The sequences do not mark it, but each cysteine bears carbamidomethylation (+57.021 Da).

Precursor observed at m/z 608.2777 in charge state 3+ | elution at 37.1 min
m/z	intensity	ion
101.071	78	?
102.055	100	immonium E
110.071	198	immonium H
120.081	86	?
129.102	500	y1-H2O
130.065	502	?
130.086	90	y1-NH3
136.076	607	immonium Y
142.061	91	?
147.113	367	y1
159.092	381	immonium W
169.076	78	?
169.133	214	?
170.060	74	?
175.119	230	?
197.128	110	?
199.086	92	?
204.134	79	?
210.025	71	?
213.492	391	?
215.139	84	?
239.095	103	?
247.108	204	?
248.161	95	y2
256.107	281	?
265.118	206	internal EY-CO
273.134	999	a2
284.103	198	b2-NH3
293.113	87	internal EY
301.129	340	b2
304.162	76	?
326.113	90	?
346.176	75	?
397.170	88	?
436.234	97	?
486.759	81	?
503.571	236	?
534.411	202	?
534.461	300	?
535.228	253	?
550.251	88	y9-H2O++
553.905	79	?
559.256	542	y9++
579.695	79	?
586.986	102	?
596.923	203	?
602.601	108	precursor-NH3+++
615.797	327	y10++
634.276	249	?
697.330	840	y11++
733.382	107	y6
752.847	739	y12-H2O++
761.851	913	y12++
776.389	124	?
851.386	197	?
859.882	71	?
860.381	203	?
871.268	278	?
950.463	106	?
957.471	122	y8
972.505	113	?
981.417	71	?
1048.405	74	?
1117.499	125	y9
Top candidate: NWEYLCSHNKENTK (99%)
Chemical formula: C78H115N23O26S | Calculated mass: 1821.8104 Da | Share of listed intensity explained: 57% | Cleavages seen: 8 of 13 | Source protein: Protein angel homolog 2 (Angel2, Q8K1C0) | Neutral mass: 1821.811 Da | Residues whose order the peaks leave open: N1-W2, S7-H8, N9-N12

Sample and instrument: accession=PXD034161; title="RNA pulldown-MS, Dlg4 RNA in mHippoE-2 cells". The sample was obtained from Mus musculus. Recorded for this sample: strain: mHippoE-2; material: hippocampal cell line lysate; extract: RNA pulldown, streptavidin-agarose, biotin elution. Digest: trypsin. The measurements were made on Q Exactive HF.